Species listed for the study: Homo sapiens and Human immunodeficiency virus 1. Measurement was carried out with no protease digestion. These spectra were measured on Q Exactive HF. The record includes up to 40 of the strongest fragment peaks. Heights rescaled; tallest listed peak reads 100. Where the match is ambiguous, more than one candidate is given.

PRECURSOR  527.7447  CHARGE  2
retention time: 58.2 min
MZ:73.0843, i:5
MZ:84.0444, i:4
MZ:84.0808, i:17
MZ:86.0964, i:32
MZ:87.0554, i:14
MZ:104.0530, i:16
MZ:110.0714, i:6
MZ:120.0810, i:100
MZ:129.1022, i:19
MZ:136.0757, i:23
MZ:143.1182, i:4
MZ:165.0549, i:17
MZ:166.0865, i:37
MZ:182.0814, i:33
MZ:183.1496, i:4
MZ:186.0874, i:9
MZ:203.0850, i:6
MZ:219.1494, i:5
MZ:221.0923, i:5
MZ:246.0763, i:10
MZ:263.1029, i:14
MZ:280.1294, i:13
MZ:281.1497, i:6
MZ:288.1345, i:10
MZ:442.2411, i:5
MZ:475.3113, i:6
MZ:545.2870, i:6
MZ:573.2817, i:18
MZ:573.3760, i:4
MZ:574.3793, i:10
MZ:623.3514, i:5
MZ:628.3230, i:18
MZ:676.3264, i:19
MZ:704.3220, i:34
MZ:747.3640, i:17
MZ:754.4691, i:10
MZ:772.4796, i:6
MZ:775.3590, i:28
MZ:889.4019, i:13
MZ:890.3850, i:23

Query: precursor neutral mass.
1053.475 Da, from (m/z − 1.00728) × 2.

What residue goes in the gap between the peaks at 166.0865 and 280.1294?
The residue mass of asparagine (N) is 114.0429, which matches the gap of 114.0429.

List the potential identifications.
AVRDMMANF (confident)

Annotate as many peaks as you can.
120.0810 = imm(F), 166.0865 = y_1, 704.3220 = b_6, 775.3590 = b_7, 676.3264 = a_6, 573.2817 = b_5, 747.3640 = a_7, 104.0530 = imm(M), 263.1029 = y_2-NH3, 87.0554 = imm(N), 280.1294 = y_2, 889.4019 = b_8, 186.0874 = internal AN, 545.2870 = a_5, 203.0850 = internal MA, 442.2411 = b_4, 143.1182 = a_2

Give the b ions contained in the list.
b4, b5, b6, b7 and b8.

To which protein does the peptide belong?
Ribosome quality control complex subunit TCF25 (TCF25, Q9BQ70, Homo sapiens), residues 648 to 656.

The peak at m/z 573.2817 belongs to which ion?
That's b_5 at m/z 573.2817, in other words the first 5 residues (AVRDM), charge 1+.

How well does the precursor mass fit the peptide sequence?
That is an error of +1.2 ppm, since the calculated m/z is 527.7441.